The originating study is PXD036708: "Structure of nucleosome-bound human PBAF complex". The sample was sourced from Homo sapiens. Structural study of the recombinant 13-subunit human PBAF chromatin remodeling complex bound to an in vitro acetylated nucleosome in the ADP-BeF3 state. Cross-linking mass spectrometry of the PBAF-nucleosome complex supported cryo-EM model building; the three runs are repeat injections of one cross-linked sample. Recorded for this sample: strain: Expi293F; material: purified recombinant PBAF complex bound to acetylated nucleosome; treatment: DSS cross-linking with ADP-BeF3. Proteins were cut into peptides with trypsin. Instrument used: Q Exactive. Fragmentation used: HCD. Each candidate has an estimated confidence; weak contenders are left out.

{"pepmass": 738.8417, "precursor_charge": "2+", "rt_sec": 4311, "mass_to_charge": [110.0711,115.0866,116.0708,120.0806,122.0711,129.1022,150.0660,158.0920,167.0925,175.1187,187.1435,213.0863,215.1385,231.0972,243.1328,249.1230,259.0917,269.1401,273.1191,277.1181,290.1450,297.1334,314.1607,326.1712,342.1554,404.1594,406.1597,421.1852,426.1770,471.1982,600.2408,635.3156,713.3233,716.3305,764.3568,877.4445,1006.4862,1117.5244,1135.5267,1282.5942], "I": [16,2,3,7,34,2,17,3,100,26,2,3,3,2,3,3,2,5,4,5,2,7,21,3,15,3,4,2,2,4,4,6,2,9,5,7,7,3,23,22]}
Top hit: H[+57.0215]FEELETIMDR (0.45) or [+57.0215]-HFEELETIMDR (0.45)
Peak identities for the first candidate:
y1	175.1187
y2	290.1450
y3	421.1852
y5	635.3156
y6	764.3568
y7	877.4445
y8	1006.4862
y9	1135.5267
y10	1282.5942
b2	342.1554
b3	471.1982
b4	600.2408
b5	713.3233
y1-NH3	158.0920
y2-NH3	273.1191
y3-NH3	404.1594
y9-H2O	1117.5244
a1	167.0925
a2	314.1607
int. TI-CO	187.1435
int. ET-H2O	213.0863
int. TI	215.1385
int. ET	231.0972
int. EL	243.1328
int. FE-CO	249.1230
int. EE	259.0917
int. FE	277.1181
int. FEE	406.1597
imm(H)	110.0711
imm(F)	120.0806